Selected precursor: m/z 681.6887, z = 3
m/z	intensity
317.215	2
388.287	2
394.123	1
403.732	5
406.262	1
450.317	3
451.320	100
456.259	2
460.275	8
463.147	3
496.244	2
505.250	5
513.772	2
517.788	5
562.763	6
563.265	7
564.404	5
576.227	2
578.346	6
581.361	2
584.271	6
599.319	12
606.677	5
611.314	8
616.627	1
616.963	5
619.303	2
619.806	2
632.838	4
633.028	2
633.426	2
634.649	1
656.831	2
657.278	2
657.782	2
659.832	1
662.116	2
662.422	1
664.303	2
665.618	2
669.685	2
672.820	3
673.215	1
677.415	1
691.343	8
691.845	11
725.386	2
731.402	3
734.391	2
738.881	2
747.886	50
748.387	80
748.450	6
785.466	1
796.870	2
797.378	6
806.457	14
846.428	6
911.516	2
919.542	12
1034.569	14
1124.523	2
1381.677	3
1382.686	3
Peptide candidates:
1. [TMTpro]-TTAVEIDYDS[Phospho]LK[TMTpro], probability 0.99
Chemical formula: C75[13C]14H146N15[15N]4O32P | Error: -1.3 ppm | Matched intensity: 45% | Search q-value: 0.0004 | Protein: FYN-binding protein 1 (Fyb1, O35601) | Protein positions: 552-563 | Organism: Mus musculus | Observed mass: 2042.044 Da | Order not fixed by the main ion series: T2-A3
Annotated peaks: y3-H3PO4++ 317.215, internal DYD 394.123, b1 406.262, y1 451.320, y5-H3PO4++ 456.259, y5-H2O++ 496.244, y5++ 505.250, y6-H3PO4++ 513.772, y6++ 562.763, y6++ isotope 563.265, y2 564.404, b3 578.346, y7++ 619.303, y7++ isotope 619.806, y3-H3PO4 633.426, b4 677.415, y3 731.402, y4-H3PO4 748.450, b5 806.457, y4 846.428, y5-H3PO4 911.516, b6 919.542, b7 1034.569, y6 1124.523, b10-H3PO4 1381.677, b10-H3PO4 isotope 1382.686

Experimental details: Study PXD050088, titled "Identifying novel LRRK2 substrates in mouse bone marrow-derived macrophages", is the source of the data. The biological material was derived from Mus musculus. Cells lysed in urea buffer, reduced, alkylated, digested with LysC and trypsin, TMTpro 16-plex labelled and pooled. Phosphopeptides enriched by sequential metal oxide affinity chromatography (SMOAC), basic reversed-phase fractionated, analysed on an Orbitrap Eclipse with HCD MS2 or SPS MS3. Experimental condition: material: bone marrow-derived macrophages. Enzymatic digestion was performed using trypsin. The instrument in this experiment was Orbitrap Eclipse; ions were fragmented by CID.